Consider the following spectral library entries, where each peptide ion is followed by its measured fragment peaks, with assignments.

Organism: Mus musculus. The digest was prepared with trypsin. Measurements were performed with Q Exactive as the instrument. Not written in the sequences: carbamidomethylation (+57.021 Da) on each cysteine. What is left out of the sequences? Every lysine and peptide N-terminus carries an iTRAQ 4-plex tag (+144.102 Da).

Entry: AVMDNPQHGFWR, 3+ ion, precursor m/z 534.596
104.053 (8) [M immonium]
110.071 (49) [H immonium]
120.081 (12) [F immonium]
136.076 (14)
145.108 (20) [intact tag]
158.092 (9) [y1-NH3]
159.092 (15) [W immonium]
175.119 (43) [y1]
188.151 (7) [a1]
195.088 (10) [internal HG]
216.146 (23) [b1]
226.119 (16) [internal PQ]
274.152 (7)
287.220 (8) [a2]
291.215 (50)
303.178 (8)
306.106 (6)
315.215 (40) [b2]
324.146 (6)
342.156 (8) [internal HGF]
344.172 (12) [y2-NH3]
348.235 (6)
351.677 (28) [y5²⁺]
361.197 (9) [y2]
373.257 (8)
378.247 (9)
386.693 (15)
389.179 (19)
405.257 (8)
407.193 (8) [y6-NH3²⁺]
418.260 (7) [a3]
442.209 (8)
446.255 (22) [b3]
446.714 (15)
464.233 (8) [y7²⁺]
471.303 (14)
492.290 (20)
508.266 (15) [y3]
517.275 (24)
536.258 (11)
548.263 (7) [y4-NH3]
561.282 (80) [b4]
565.288 (93) [y4]
600.277 (14)
601.260 (12)
605.377 (6)
630.304 (13)
647.331 (8) [a5]
658.299 (12) [b5-NH3]
675.326 (76) [b5]
685.315 (6) [y5-NH3]
692.408 (8)
702.347 (100) [y5]
713.358 (8)
714.346 (10)
748.339 (7)
789.461 (15)
813.381 (24) [y6-NH3]
830.405 (20) [y6]
840.390 (9)
906.447 (8)
924.454 (7)
926.472 (12)
927.456 (15) [y7]
Confidence: 0.99

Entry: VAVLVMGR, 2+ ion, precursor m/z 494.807
104.053 (4) [M immonium]
110.071 (16)
112.087 (4) [R-NH3 immonium]
120.081 (19)
136.076 (16)
145.108 (41) [intact tag]
145.114 (5)
158.092 (12) [y1-NH3]
171.113 (6) [internal AV]
175.119 (28) [y1]
185.165 (4) [internal VL-CO]
195.159 (3)
209.156 (3)
213.160 (8) [internal VL]
215.114 (11) [y2-NH3]
216.182 (10) [a1]
228.182 (4)
232.140 (7) [y2]
244.178 (12) [b1]
270.181 (10)
276.691 (3)
280.178 (3)
284.197 (14) [internal AVL]
287.220 (3) [a2]
291.215 (43)
299.139 (4)
308.172 (6)
312.228 (4) [internal VLV]
315.215 (13) [b2]
323.212 (3)
327.134 (7)
341.212 (9)
346.154 (15) [y3-NH3]
348.236 (7)
355.210 (17)
355.270 (5)
363.181 (8) [y3]
372.236 (5)
378.247 (9)
383.265 (17) [internal AVLV]
386.289 (8) [a3]
397.195 (8)
402.246 (6)
404.299 (25)
414.283 (26) [b3]
445.223 (5) [y4-NH3]
462.249 (15) [y4]
471.235 (4)
471.304 (4)
478.279 (3)
482.335 (4)
517.383 (13)
527.368 (21) [b4]
575.334 (30) [y5]
584.317 (4)
626.437 (7) [b5]
654.358 (5)
674.402 (23) [y6]
680.447 (12)
681.460 (3)
709.412 (4)
745.439 (86) [y7]
843.512 (15)
844.508 (100)
Confidence: 0.99

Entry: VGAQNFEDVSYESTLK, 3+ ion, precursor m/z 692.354
101.071 (8) [Q immonium]
102.055 (14) [E immonium]
110.071 (28)
120.081 (48) [F immonium]
129.066 (6) [internal GA]
133.043 (14)
136.076 (65) [Y immonium]
145.109 (35) [intact tag]
158.092 (7)
163.119 (9)
169.097 (6) [internal VS-H2O]
175.119 (34)
178.064 (6)
183.149 (8)
187.108 (11) [internal VS]
204.086 (6)
207.138 (12)
213.069 (12)
223.108 (23) [internal SY-CO]
228.183 (10)
241.064 (18)
243.059 (6)
244.178 (9) [b1]
245.077 (7) [internal ED]
251.102 (10) [internal SY]
258.195 (7)
278.175 (12)
284.124 (9)
291.215 (100) [y1]
293.114 (6) [internal YE]
299.137 (6)
356.193 (11)
359.204 (11)
370.106 (11)
372.236 (29) [b3]
388.268 (7)
389.264 (6)
404.209 (6)
404.299 (50) [y2]
405.259 (8)
430.242 (8)
478.279 (7)
500.295 (29) [b4]
505.351 (17) [y3]
523.261 (6)
556.360 (9)
592.379 (45) [y4]
614.340 (68) [b5]
677.322 (6)
703.413 (11) [y5-H2O]
705.313 (15)
721.424 (31) [y5]
733.414 (10) [a6]
761.406 (24) [b6]
884.485 (12) [y6]
890.447 (21) [b7]
971.517 (23) [y7]
987.460 (7) [b8-H2O]
988.455 (7) [b8-NH3]
1004.479 (7)
1005.477 (63) [b8]
1173.565 (22) [b10-H2O]
1191.579 (6) [b10]
1240.583 (10)
Confidence: 0.99